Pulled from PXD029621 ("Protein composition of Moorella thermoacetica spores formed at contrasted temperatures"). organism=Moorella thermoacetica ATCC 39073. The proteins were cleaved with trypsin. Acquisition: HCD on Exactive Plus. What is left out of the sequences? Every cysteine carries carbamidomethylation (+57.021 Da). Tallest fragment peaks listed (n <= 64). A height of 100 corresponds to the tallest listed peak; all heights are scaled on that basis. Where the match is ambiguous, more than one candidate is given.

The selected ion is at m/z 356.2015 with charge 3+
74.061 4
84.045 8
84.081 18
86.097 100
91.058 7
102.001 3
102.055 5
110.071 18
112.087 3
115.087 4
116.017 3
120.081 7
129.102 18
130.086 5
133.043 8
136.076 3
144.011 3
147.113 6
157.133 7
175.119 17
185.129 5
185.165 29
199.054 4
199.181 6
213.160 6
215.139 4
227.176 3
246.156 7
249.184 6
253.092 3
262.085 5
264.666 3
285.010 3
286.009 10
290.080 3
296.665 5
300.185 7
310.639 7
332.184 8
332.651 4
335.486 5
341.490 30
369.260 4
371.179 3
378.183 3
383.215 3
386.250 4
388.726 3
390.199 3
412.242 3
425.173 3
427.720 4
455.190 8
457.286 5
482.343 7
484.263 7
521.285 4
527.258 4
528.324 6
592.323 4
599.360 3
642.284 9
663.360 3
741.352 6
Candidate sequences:
1. VILVDHNEK (prob. 0.99)
Formula: C47H79N13O15; Explained intensity: 49%; Bonds covered: 7 of 8; Precursor neutral mass: 1065.583 Da; Order not shown by the fragments: N7-E8
Peak identities: 74.06 y1²⁺, 84.05 imm E-H2O, 84.08 imm K-NH3, 86.10 imm L/I, 102.06 imm E, 110.07 imm H, 129.10 y1-H2O, 130.09 y1-NH3, 147.11 y1, 185.17 a2, 213.16 b2, 371.18 y6²⁺, 390.20 y3, 427.72 y7²⁺, 484.26 y8²⁺, 527.26 y4, 642.28 y5, 741.35 y6